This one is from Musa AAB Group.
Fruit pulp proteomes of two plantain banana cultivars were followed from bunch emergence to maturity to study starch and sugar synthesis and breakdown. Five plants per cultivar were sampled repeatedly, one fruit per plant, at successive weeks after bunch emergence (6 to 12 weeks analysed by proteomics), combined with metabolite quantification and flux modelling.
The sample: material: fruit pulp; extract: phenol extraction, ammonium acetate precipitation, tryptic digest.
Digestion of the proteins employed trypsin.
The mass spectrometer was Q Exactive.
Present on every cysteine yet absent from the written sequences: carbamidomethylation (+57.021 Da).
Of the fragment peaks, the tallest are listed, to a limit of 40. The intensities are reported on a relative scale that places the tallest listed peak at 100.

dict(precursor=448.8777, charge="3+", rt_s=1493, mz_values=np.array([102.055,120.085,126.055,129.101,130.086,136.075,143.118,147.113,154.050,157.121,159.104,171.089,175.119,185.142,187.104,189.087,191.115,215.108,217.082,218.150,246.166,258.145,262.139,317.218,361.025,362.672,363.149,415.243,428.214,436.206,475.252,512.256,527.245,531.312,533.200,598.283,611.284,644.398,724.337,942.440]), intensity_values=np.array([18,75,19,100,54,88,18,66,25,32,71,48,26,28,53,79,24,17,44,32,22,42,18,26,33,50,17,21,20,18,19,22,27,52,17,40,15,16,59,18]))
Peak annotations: {"y1 +R": 175.119, "y4 +HEA": 512.256, "y6 +PD": 724.337, "y6++": 362.672, "y7++ +F": 436.206, "y8 +A": 942.440, "b2 +SE": 217.082, "a2": 189.087, "int(SVA)": 258.145, "imm E": 102.055}
Putative peptide: SESVAFPDHEAR
Est. probability: 99%
Calculated monoisotopic mass: 1343.6106 Da | Precursor mass error: +0.5 ppm | Matched intensity: 26% | Bond coverage: 6 of 11 | Stretches of unproven order: S1-E2, S3-V4, P7-D8, H9-A11